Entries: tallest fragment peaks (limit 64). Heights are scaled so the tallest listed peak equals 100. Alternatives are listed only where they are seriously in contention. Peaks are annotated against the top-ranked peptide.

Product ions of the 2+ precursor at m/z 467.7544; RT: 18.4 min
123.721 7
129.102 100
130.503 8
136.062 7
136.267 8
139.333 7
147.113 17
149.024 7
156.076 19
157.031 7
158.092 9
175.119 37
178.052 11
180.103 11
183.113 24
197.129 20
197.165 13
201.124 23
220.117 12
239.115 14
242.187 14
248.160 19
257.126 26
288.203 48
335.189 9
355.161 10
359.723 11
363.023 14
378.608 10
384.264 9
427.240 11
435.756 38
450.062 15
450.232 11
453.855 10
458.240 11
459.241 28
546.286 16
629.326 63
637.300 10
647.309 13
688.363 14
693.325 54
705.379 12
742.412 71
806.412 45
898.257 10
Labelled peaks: 175.119 y1 +R, 288.203 y2 +I, 546.286 y4 +EE, 693.325 y5 +M(ox), 806.412 y6 +L, 242.187 b2 +KL, 647.309 b5 +M(ox)EE, 158.092 y1-NH3, 629.326 y5-CH4SO, 742.412 y6-CH4SO, 435.756 parent-CH4SO++, 459.241 parent-NH3++
Suggested sequence: KLM(ox)EEIR (prob. 0.99)
Mods: oxidation on M3
Chemical formula: C39H71N11O13S
Calculated mass: 933.4954 Da
Share of listed intensity explained: 45%
Cleavages seen: 5 of 6
Order not shown by the fragments: none

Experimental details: organism=Arabidopsis thaliana. The study searched for regulators of the meiotic recombinase DMC1 stability in Arabidopsis by anti-FLAG immunoprecipitation-mass spectrometry of DMC1-FLAG transgenic plants, with empty-vector (FLAG) plants used to remove background interactors. Candidate interactors were analysed for GO enrichment and DMC1 ubiquitination sites were mapped. Sample conditions: treatment: anti-FLAG immunoprecipitation. Peptides were generated by digestion with trypsin. The instrument was Orbitrap Fusion Lumos, and the fragmentation method was HCD.